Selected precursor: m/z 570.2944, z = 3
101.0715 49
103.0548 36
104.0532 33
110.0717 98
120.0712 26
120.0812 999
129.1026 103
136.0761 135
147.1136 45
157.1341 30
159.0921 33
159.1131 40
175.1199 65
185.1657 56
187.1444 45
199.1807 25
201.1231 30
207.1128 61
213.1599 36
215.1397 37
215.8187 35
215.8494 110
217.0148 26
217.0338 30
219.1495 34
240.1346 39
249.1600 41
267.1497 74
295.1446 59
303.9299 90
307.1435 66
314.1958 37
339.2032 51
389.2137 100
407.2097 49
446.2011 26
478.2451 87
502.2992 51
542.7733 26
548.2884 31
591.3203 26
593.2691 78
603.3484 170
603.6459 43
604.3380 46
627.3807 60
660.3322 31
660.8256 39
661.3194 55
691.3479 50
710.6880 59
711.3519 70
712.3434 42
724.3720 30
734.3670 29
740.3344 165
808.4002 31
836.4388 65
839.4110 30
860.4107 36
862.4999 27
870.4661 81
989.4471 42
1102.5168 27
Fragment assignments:
101.0715  Q immonium
120.0812  F immonium
129.1026  y1-18
147.1136  y1
187.1444  internal LT-28
215.1397  internal LT
267.1497  internal FF-28
295.1446  internal FF
389.2137  y4
446.2011  b4
478.2451  internal RSSF
502.2992  y5
593.2691  b5
603.3484  y6
660.8256  b12^2
712.3434  a6
740.3344  b6
839.4110  b7
870.4661  y9
Putative peptide: DRSSFFVN[-17.0265]GLTLGGQK
Posterior probability: 70%
Alternatives: none

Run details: Species: Mus musculus. The sample: genotype: wild type; health: healthy. Digest: trypsin. These are HCD spectra acquired on Q Exactive HF-X.